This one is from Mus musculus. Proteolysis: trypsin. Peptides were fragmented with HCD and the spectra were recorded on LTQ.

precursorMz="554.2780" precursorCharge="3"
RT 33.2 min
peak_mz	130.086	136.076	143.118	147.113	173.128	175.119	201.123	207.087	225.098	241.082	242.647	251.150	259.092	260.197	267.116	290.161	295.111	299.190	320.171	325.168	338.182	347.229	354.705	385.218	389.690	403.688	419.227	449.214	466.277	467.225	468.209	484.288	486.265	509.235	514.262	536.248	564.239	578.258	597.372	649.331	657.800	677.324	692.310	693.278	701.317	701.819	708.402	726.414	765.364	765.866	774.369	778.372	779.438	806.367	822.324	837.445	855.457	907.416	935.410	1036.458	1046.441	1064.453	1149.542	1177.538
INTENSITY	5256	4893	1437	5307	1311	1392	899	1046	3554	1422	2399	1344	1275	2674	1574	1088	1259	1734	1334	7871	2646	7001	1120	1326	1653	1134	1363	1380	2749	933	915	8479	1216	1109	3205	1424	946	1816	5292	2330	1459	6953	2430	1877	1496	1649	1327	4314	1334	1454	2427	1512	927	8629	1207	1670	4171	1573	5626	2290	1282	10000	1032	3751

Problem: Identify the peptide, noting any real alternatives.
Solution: LDREYEEEIHSLK
Estimated probability: 0.99
Could also be: n/a

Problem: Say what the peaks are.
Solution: 147.113 is y1 | 260.197 is y2 | 347.229 is y3 | 484.288 is y4 | 242.647 is y4 2+ | 597.372 is y5 | 299.190 is y5 2+ | 726.414 is y6 | 855.457 is y7 | 774.369 is y12 2+ | 385.218 is b3 | 514.262 is b4 | 677.324 is b5 | 806.367 is b6 | 403.688 is b6 2+ | 935.410 is b7 | 468.209 is b7 2+ | 1064.453 is b8 | 1177.538 is b9 | 657.800 is b10 2+ | 701.317 is b11 2+ | 130.086 is y1-NH3 | 466.277 is y4-H2O | 708.402 is y6-H2O | 354.705 is y6-H2O 2+ | 837.445 is y7-H2O | 419.227 is y7-H2O 2+ | 765.364 is y12-H2O 2+ | 1046.441 is b8-H2O | 692.310 is b11-H2O 2+ | 201.123 is a2 | 486.265 is a4 | 649.331 is a5 | 778.372 is a6 | 907.416 is a7 | 1036.458 is a8 | 1149.542 is a9 | 207.087 is int. HS-H2O | 225.098 is int. HS | 241.082 is int. EE-H2O | 251.150 is int. IH | 259.092 is int. EE | 320.171 is int. IHS-H2O | 338.182 is int. IHS | 449.214 is int. REY | 467.225 is int. EIHS | 509.235 is int. EEIH | 564.239 is int. DREY | 578.258 is int. REYE | 136.076 is imm Y | 701.819 is b11 2+ iso1 | 765.866 is y12-H2O 2+ iso1

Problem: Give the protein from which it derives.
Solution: SynGAP alpha2 isoform (Syngap1, A0A2S1B6B8), residues 1174 to 1186.

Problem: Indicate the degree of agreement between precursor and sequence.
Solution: Calculation gives m/z 554.2774, hence an error of +1.1 ppm.

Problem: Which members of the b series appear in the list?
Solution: b3, b4, b5, b6, b7, b8, b9, b10 and b11.

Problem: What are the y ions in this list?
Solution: y1, y2, y3, y4, y5, y6, y7 and y12.